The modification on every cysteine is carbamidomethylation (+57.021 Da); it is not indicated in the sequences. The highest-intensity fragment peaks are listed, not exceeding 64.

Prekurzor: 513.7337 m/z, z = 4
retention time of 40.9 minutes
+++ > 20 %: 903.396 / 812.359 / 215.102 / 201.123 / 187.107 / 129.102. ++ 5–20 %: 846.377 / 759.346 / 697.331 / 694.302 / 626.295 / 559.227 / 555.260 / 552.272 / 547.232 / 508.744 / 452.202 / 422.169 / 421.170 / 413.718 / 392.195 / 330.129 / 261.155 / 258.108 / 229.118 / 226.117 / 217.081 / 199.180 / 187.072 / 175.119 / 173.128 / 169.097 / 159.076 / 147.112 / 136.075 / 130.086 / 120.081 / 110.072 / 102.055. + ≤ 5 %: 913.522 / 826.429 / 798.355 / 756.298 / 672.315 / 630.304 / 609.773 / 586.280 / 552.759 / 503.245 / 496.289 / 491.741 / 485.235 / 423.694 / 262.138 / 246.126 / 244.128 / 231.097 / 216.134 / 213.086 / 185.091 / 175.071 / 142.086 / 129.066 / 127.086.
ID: SKDATTETDSLGSSLHCDK (almost certain, 99%)
Theoretical neutral mass: 2050.9113 Da | Precursor mass error: -2.7 ppm | Backbone bonds with an ion: 12 of 18 | Protein match: Fibrous sheath-interacting protein 2 (FSIP2, Q5CZC0) | Species: Homo sapiens
Fragment ions: {"y1": 147.11, "y2": 262.14, "y3": 422.17, "y4": 559.23, "y5": 672.32, "y6": 759.35, "y7": 846.38, "y7++": 423.69, "y8": 903.40, "y8++": 452.20, "y9++": 508.74, "y11++": 609.77, "b2": 216.13, "b5": 503.25, "y1-H2O": 129.10, "y1-NH3": 130.09, "y2-H2O": 244.13, "b5-H2O": 485.24, "b6-H2O": 586.28, "imm(E)": 102.06, "imm(H)": 110.07}

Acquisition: Organism: Homo sapiens. Recorded for this sample: material: ejaculated spermatozoa. Protease used: trypsin. Fragmentation mode: HCD.